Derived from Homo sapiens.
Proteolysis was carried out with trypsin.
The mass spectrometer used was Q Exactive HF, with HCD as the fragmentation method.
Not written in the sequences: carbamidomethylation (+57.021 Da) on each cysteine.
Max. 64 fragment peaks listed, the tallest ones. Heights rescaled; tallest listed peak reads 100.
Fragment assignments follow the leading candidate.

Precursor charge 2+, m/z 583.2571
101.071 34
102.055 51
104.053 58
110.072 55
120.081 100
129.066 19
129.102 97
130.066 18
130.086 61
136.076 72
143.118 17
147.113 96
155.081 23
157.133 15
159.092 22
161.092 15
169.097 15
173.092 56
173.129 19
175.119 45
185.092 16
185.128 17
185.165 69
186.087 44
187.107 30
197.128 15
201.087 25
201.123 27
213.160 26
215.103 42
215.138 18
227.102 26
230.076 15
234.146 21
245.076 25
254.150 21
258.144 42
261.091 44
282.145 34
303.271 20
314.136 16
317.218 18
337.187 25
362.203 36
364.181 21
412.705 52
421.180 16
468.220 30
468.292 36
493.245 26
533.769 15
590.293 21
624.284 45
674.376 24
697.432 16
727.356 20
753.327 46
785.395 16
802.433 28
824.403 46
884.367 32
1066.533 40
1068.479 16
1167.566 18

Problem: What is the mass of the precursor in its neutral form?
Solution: Result 1164.500 Da; calc: (m/z − 1.00728) × 2.

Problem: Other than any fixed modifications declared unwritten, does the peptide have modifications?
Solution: Yes, list cyclisation to pyroglutamate on the N-terminus.

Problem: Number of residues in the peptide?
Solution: 10 residues long.

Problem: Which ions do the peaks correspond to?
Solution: 147.113 is y1 +K; 362.203 is y3 +SQ; 493.245 is y4 +M; 624.284 is y5 +M; 753.327 is y6 +E; 884.367 is y7 +M; 282.145 is b3 +[Gln->pyro-Glu]-QAV; 129.102 is y1-H2O; 130.086 is y1-NH3; 258.144 is y2-NH3; 155.081 is a2; 254.150 is a3; 101.071 is immonium Q; 102.055 is immonium E; 104.053 is immonium M

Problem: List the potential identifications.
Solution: [Gln->pyro-Glu]-QAVMEMMSQK
Chance of being right: 99%

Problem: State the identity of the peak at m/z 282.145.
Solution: m/z 282.145, ion b3, the first 3 residues (QAV), charge 1+.

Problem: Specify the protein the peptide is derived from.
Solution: Prefoldin subunit 5 (PFDN5, Q99471), residues 129 to 138.

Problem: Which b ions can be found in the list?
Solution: b3.

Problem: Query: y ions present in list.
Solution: y1, y3, y4, y5, y6 and y7.